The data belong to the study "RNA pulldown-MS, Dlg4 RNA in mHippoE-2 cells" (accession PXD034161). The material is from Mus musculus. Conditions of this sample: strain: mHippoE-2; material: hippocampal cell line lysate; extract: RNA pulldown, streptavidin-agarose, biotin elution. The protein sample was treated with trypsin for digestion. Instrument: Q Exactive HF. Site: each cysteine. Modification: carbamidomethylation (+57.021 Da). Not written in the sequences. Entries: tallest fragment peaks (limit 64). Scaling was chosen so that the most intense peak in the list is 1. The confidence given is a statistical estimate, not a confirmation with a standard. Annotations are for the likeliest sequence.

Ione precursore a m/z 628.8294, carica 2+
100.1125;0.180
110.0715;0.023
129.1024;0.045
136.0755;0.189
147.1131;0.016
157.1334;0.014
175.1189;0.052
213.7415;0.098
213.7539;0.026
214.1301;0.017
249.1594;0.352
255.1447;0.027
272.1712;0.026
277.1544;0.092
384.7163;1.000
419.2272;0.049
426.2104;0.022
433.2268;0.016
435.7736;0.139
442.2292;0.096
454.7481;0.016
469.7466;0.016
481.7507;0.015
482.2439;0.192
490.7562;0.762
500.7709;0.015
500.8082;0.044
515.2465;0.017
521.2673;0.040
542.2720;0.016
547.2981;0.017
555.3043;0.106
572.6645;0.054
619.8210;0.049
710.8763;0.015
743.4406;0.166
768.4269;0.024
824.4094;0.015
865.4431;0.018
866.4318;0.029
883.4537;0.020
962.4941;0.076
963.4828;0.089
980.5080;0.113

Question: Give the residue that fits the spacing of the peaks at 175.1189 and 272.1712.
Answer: The observed gap, 97.0523, agrees with the residue mass of proline (P), 97.0528.

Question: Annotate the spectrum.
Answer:
  175.1189 y1 +R
  272.1712 y2 +P
  555.3043 y4 +PW
  768.4269 y6 +GR
  384.7163 y6++
  883.4537 y7 +N[Deamidated]
  442.2292 y7++
  980.5080 y8 +P
  490.7562 y8++
  547.2981 y9++ +I
  277.1544 b2 +YI
  255.1447 y2-NH3
  866.4318 y7-NH3
  963.4828 y8-NH3
  482.2439 y8-NH3++
  249.1594 a2
  619.8210 precursor-H2O++
  214.1301 int(GR)
  426.2104 int(PN[Deamidated]GR)
  136.0755 imm. Y

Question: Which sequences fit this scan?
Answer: YIPN[Deamidated]GRPWPR
Confidence: 0.99

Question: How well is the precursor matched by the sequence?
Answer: The deviation from the calculated m/z of 628.8304 is -1.5 ppm.

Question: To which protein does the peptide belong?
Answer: RNA-binding motif, single-stranded-interacting protein 1 (Rbms1, Q91W59), residues 237 to 246.

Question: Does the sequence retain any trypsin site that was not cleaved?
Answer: The peptide contains none.